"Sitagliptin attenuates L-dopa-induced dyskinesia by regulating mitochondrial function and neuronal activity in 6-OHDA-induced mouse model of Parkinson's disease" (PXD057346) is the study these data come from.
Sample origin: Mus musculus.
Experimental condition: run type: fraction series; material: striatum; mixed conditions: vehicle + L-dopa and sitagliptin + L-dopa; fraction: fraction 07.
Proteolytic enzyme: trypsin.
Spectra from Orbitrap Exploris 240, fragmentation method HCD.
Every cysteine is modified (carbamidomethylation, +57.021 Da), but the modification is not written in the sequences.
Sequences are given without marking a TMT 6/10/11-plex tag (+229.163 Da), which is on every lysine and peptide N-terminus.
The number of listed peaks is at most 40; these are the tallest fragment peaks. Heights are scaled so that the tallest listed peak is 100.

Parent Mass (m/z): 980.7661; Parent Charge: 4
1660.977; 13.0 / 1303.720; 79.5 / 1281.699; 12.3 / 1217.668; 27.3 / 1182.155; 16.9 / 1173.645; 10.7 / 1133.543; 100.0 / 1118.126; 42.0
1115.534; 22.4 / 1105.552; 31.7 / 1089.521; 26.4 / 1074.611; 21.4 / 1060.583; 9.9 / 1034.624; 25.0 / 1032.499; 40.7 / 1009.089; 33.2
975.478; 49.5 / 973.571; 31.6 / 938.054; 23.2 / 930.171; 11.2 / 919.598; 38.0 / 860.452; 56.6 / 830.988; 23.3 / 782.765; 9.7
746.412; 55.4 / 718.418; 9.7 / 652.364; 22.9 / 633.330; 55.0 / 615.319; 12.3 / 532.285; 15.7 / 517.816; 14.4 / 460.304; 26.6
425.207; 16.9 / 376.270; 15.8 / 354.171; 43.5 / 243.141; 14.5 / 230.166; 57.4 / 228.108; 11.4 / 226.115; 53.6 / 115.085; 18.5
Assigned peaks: 1133.543 b9 | 1303.720 y7 | 230.166 whole tag | 860.452 b6 | 746.412 b5 | 633.330 b4 | 226.115 PQ internal | 975.478 b7 | 354.171 PQQ internal | 1118.126 y14^2 | 1032.499 b8 | 919.598 y3 | 1009.089 y12^2 | 1105.552 a9 | 973.571 y11^2 | 1217.668 y16^2 | 460.304 y3^2 | 1034.624 y4 | 830.988 y8^2 | 938.054 y10^2 | 652.364 y7^2 | 1115.534 b9-H2O | 1074.611 y13^2 | 1182.155 y15^2 | 425.207 PQQA internal | 376.270 y1 | 532.285 b3 | 517.816 y4^2 | 1660.977 y8 | 1281.699 y17^2 | 615.319 b4-H2O | 1173.645 y15-NH3^2 | 718.418 a5
Shortlist: {"NTSTINN[+0.9840]GTPQQAQSMAATIKPGDDWKK": "99%"}
Modifications: deamidation on N7
Elemental formula: C158[13C]16H283N41[15N]4O54S
Calculated mass: 3919.0921 Da
Mass error: -14.5 ppm
Bond coverage: 20 of 27
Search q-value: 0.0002
Taxon: Mus musculus
Residues whose order the peaks leave open: N1-S3, P10-Q11, T19-I20, P22-D24, W26-K27